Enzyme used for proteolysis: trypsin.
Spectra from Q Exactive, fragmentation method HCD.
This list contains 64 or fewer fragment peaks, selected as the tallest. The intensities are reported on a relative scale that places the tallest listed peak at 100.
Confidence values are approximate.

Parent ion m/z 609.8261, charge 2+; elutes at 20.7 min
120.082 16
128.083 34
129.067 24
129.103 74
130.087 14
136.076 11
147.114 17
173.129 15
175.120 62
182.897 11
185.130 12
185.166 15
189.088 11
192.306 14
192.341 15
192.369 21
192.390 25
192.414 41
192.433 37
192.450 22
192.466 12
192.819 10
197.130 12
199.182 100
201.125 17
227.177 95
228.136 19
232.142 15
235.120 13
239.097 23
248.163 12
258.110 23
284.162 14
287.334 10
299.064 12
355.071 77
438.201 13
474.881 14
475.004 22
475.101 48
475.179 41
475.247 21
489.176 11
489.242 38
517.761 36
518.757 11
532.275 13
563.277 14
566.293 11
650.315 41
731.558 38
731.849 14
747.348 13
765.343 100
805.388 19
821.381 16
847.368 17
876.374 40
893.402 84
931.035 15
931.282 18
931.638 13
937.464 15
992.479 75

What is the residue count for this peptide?
A total of 11 residues.

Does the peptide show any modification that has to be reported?
Nope.

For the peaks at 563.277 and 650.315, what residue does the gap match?
The observed gap, 87.038, agrees with the residue mass of serine (S), 87.032.

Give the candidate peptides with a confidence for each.
#1 LLVQDSETTGR - 99%

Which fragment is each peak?
175.120 -> y1, 232.142 -> y2, 563.277 -> y5, 650.315 -> y6, 765.343 -> y7, 893.402 -> y8, 992.479 -> y9, 227.177 -> b2, 876.374 -> y8-NH3, 438.201 -> y8-H2O 2+, 199.182 -> a2

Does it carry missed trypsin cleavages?
No missed sites.

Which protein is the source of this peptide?
Structure-specific endonuclease subunit SLX4 (SLX4, Q8IY92), residues 471 to 481.